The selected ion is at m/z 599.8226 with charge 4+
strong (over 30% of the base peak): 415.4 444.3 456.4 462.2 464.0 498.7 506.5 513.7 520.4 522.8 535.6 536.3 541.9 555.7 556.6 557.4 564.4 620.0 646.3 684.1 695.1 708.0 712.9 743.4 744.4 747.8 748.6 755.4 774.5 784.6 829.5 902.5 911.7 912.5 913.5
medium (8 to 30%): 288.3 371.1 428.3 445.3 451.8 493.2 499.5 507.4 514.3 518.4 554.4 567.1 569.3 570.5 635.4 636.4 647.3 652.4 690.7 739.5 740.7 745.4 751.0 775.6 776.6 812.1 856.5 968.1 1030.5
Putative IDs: {"HIHITLNPLAQQQQQALE[Carbamidomethyl]EK": "40%", "HIHITLNPLAQQQQQALEE[Carbamidomethyl]K": "35%", "something else": "25%"}
The site of the modification is ambiguous.
Precursor neutral mass: 2395.261 Da
Fragment annotation (best match):
y4++	288.3
b7++	415.4
y7++	451.8
y3+	462.2
b8++	464.0
b9++	520.4
b10++	555.7
b11++	620.0
y5+	646.3
y5+ 13C	647.3
b12++	684.1
b13++	747.8
b19+++	751.0
y6+	774.5
y6+ 13C	775.6
y13++	784.6
b14++	812.1
b7+	829.5
y7+	902.5
b16++	911.7
b17++	968.1
y8+	1030.5

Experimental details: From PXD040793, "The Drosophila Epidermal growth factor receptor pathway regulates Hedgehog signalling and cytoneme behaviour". Organism: Drosophila melanogaster. Experimental condition: material: whole larvae; genotype: act-Gal4, Gal80ts > UAS-Ihog-RFP; treatment: RFP-Trap pull-down of Ihog-RFP; time: 18 h transgene expression; extract: RFP-Trap immunoprecipitate. The peptides result from digestion with trypsin. The instrument was LTQ Orbitrap Velos, and the fragmentation method was CID. Low-resolution MS/MS; allow 0.5 m/z on fragment masses.